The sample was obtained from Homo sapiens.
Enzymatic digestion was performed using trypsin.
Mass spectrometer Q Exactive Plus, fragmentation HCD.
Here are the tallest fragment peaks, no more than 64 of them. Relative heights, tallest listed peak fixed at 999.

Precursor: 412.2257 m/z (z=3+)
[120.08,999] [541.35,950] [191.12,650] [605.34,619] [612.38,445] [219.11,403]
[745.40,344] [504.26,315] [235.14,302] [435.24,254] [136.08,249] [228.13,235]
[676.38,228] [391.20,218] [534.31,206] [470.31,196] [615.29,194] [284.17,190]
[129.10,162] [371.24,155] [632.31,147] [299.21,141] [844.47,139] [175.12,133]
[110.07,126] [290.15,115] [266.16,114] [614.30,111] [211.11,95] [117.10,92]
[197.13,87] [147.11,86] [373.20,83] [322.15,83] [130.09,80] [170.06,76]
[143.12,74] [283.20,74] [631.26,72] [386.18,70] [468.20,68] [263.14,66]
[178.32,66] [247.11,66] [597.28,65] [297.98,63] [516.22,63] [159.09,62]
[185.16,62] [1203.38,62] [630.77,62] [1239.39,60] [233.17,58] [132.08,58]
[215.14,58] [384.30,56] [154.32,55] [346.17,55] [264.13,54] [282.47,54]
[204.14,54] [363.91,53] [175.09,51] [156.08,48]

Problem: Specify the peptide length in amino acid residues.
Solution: 10 amino acid residues.

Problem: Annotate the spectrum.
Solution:
y1 +K: 147.11
y2 +H: 284.17
y4 +GY: 504.26
y5 +Q: 632.31
y6 +I: 745.40
y6++: 373.20
y7 +V: 844.47
b2 +VQ: 228.13
b3 +Y: 391.20
y1-H2O: 129.10
y1-NH3: 130.09
y2-H2O: 266.16
y5-NH3: 615.29
b2-NH3: 211.11
imm H: 110.07
imm Y: 136.08

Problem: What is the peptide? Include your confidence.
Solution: VQYVIQGYHK
Estimated confidence: firm, 99%

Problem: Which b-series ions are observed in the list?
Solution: b2 and b3.